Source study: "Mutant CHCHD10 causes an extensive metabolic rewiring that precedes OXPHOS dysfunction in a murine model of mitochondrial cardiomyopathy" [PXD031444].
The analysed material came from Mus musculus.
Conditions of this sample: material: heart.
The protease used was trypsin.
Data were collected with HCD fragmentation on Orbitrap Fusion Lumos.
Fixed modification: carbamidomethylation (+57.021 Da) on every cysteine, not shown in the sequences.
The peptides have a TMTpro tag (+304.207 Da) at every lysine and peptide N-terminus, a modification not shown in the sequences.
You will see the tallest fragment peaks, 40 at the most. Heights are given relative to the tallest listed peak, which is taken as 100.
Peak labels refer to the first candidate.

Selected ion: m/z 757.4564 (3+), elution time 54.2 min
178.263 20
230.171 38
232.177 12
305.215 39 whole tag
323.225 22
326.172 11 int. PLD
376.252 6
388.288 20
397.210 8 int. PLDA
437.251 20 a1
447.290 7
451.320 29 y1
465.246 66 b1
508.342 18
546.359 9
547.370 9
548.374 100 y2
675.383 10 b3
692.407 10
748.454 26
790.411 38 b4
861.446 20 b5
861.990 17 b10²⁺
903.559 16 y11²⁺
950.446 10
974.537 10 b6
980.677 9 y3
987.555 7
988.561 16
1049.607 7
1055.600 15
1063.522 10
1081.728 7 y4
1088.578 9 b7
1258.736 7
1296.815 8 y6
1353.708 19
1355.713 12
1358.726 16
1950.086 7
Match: CPLDALNTTKPK
Chance of being right: 90%
Elemental formula: C82[13C]21H175N19[15N]6O28S | Calculated monoisotopic mass: 2269.3286 Da | Precursor error: +8.3 ppm | Share of listed intensity explained: 56% | Bonds covered: 10 of 11 | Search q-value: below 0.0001 | Neutral mass: 2269.347 Da | Residues the ladder does not order: P2-L3